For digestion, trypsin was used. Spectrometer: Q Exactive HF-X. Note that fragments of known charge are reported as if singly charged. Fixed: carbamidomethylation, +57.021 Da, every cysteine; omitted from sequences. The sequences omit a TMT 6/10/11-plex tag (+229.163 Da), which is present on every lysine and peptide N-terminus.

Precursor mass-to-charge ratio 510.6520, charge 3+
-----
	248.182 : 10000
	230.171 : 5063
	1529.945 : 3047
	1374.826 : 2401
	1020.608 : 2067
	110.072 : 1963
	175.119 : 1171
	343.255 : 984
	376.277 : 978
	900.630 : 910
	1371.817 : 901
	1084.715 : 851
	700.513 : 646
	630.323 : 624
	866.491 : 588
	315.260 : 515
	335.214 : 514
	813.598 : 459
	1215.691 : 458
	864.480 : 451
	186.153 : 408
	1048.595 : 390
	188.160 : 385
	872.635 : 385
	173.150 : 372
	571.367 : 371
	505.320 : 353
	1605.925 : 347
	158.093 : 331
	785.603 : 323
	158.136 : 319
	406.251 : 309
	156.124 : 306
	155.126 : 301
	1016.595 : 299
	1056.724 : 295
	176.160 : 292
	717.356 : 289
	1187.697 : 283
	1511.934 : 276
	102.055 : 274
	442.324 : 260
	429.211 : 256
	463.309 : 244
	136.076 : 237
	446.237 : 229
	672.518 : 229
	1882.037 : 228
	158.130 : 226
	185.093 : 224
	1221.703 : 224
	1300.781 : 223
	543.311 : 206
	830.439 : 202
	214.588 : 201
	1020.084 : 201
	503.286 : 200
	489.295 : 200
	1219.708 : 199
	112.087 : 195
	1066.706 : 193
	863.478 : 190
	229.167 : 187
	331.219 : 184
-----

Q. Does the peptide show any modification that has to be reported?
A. No modifications to list.

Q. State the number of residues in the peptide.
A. 10 amino acid residues.

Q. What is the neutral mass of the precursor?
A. Computed: 1528.934 Da. Method: (m/z − 1.00728) × 3.

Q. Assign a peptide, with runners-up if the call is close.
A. LKLSPSPSSR
Confidence: very high, 99%

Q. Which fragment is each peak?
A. imm R-NH3 112.09; y1-NH3+ 158.09; y1+ 175.12; whole tag 230.17; a1+ 315.26; b1+ 343.26; y4-NH3+ 429.21; y4+ 446.24; y6+ 630.32; a2+ 672.52; b2+ 700.51; y7+ 717.36; a3+ 785.60; b3+ 813.60; y8+ 830.44; a4+ 872.64; b4+ 900.63; a6+ 1056.72; b6-H2O+ 1066.71; b6+ 1084.72; y9+ 1187.70; p+ 1529.95

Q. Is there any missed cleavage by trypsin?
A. After K2; 1 in total.